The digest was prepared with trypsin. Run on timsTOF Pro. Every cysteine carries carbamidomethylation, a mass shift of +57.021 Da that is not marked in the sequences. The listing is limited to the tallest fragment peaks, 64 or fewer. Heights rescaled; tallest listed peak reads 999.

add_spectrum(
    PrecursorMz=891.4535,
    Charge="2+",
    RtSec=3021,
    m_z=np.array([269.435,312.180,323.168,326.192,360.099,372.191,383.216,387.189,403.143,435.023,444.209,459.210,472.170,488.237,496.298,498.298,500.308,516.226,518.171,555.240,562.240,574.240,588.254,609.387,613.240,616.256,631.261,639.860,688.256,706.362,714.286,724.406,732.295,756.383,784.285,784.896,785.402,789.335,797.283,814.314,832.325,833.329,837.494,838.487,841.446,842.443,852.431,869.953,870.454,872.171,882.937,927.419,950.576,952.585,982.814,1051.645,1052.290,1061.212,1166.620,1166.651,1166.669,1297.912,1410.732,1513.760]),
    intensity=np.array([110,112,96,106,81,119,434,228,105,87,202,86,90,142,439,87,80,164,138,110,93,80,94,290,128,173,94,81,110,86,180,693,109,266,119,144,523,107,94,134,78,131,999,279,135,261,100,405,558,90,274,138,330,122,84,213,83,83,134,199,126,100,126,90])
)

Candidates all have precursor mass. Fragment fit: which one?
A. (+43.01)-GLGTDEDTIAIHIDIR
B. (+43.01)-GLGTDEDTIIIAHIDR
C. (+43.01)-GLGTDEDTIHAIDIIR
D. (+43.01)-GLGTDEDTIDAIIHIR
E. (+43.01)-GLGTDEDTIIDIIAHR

E ((+43.01)-GLGTDEDTIIDIIAHR). Matched b and y ions stand at 11 for A, 12 for B, 11 for C, 11 for D and 16 for E.

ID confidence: high, 90%
Fragment ions: y7 = 837.494, y6 = 724.406, y4 = 496.298, y3 = 383.216, y8 = 950.576, y5 = 609.387, precursor-NH3++ = 882.937, y13++ = 756.383, int. LGTD = 387.189, y9 = 1051.645, y10 = 1166.651, b6 = 616.256, y14++ = 784.896, b9-H2O = 927.419, y15++ = 841.446, b8-H2O = 814.314, y12 = 1410.732, b4 = 372.191, y2 = 312.180, int. GTDE = 403.143, int. EDTI = 459.210, b8 = 832.325